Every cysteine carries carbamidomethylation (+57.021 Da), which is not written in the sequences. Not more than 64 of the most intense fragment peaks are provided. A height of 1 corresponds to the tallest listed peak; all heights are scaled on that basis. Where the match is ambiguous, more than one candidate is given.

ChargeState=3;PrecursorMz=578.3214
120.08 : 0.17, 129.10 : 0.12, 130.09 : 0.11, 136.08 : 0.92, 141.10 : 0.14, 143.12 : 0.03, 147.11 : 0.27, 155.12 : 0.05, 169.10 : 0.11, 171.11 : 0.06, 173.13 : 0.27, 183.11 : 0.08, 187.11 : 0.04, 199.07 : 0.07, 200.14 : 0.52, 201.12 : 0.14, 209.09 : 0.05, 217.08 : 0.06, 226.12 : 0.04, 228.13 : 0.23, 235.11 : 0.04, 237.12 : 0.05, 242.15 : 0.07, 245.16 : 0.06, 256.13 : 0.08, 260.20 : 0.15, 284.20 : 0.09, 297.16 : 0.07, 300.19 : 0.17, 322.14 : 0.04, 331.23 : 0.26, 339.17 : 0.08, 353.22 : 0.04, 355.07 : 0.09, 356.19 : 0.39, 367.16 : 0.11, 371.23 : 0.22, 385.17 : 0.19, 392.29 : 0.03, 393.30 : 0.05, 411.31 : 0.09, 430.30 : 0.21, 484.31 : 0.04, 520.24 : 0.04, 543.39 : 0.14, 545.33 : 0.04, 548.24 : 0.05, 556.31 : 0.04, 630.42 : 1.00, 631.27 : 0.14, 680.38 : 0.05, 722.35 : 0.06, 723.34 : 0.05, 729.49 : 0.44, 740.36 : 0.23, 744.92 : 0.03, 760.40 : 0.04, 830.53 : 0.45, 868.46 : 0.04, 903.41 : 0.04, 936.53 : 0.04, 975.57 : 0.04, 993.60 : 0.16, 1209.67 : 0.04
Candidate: NLQPASEYTVSLVAIK
Reliability: 99%
Mods: none | Calculated mass: 1731.9407 Da | Precursor mass error: +1.0 ppm | Share of listed intensity explained: 85% | Backbone bonds with an ion: 12 of 15 | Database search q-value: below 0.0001 | Protein: Fibronectin (FN1, P02751) | Species: Homo sapiens | Measured neutral mass: 1731.942 Da
Marked peaks:
m/z 147.11: y1
m/z 260.20: y2
m/z 331.23: y3
m/z 430.30: y4
m/z 543.39: y5
m/z 630.42: y6
m/z 729.49: y7
m/z 830.53: y8
m/z 993.60: y9
m/z 1209.67: y11
m/z 228.13: b2
m/z 356.19: b3
m/z 740.36: b7
m/z 903.41: b8
m/z 129.10: y1-18
m/z 130.09: y1-17
m/z 680.38: y13-18^2
m/z 339.17: b3-17
m/z 722.35: b7-18
m/z 723.34: b7-17
m/z 200.14: a2
m/z 141.10: int. PA-28
m/z 143.12: int. VA-28
m/z 169.10: int. PA
m/z 171.11: int. VA
m/z 173.13: int. TV-28
m/z 183.11: int. TV-18
m/z 187.11: int. VS
m/z 199.07: int. SE-18
m/z 201.12: int. TV
m/z 217.08: int. SE
m/z 226.12: int. QP
m/z 242.15: int. LQ
m/z 256.13: int. PAS
m/z 284.20: int. LVA
m/z 297.16: int. QPA
m/z 300.19: int. VSL
m/z 371.23: int. SLVA
m/z 385.17: int. PASE
m/z 548.24: int. PASEY
m/z 136.08: immonium Y

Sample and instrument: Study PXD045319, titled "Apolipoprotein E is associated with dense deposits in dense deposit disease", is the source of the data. The sample was sourced from Homo sapiens. Experimental condition: material: laser-microdissected glomeruli (FFPE kidney biopsy). Proteolysis: trypsin.